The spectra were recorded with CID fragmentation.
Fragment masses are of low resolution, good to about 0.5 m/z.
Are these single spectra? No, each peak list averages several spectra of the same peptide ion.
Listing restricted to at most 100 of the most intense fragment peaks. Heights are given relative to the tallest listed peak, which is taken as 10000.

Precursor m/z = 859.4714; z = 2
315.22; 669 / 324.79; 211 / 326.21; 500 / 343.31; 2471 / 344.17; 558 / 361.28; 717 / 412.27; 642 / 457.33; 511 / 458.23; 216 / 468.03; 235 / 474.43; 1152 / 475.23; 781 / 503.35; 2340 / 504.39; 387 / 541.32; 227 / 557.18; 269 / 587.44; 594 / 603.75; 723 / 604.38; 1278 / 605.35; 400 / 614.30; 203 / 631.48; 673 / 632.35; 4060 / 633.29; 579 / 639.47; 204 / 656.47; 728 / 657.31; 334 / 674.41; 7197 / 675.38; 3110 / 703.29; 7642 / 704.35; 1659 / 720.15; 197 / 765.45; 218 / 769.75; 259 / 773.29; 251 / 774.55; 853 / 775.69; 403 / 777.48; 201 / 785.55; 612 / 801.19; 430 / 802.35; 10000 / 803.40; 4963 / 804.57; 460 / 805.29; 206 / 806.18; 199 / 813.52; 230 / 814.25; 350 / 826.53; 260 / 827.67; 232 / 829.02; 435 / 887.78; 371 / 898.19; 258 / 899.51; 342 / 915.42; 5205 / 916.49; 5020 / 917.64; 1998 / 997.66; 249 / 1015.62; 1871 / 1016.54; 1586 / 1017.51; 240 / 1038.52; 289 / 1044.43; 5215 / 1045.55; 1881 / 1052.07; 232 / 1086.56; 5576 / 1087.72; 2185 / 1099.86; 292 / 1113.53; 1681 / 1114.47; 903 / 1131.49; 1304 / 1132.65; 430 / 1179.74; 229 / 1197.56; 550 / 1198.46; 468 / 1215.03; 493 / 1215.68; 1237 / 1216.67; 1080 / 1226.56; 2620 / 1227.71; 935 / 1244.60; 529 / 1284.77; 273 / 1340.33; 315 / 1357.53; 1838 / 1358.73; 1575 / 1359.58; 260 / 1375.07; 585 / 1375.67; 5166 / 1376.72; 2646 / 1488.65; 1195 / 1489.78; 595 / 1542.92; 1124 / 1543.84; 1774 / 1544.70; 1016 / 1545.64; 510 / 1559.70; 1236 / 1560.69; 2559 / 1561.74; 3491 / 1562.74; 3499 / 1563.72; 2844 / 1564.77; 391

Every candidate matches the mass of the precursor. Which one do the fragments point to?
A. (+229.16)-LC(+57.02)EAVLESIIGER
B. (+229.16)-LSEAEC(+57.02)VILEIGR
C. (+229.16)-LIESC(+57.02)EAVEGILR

Candidate A: (+229.16)-LC(+57.02)EAVLESIIGER. How many b and y ions match? 20 for A, 7 for B and 7 for C.

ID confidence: 99%
Fragment assignments: 315.22 (a1), 343.31 (b1), 361.28 (y3), 474.43 (y4), 503.35 (b2), 504.39 (b2 isotope), 587.44 (y5), 604.38 (a3), 614.30 (b3-H2O), 632.35 (b3), 633.29 (b3 isotope), 674.41 (y6), 675.38 (y6 isotope), 703.29 (b4), 704.35 (b4 isotope), 774.55 (a5), 802.35 (b5), 803.40 (y7), 804.57 (y7 isotope), 899.51 (y8-NH3), 915.42 (b6), 916.49 (y8), 917.64 (y8 isotope), 1015.62 (y9), 1044.43 (b7), 1045.55 (b7 isotope), 1086.56 (y10), 1087.72 (y10 isotope), 1113.53 (b8-H2O), 1114.47 (b8-H2O isotope), 1131.49 (b8), 1132.65 (b8 isotope), 1197.56 (y11-H2O), 1198.46 (y11-H2O isotope), 1215.68 (y11), 1216.67 (y11 isotope), 1226.56 (b9-H2O), 1227.71 (b9-H2O isotope), 1244.60 (b9), 1375.67 (y12), 1376.72 (y12 isotope), 1543.84 (b12), 1544.70 (b12 isotope)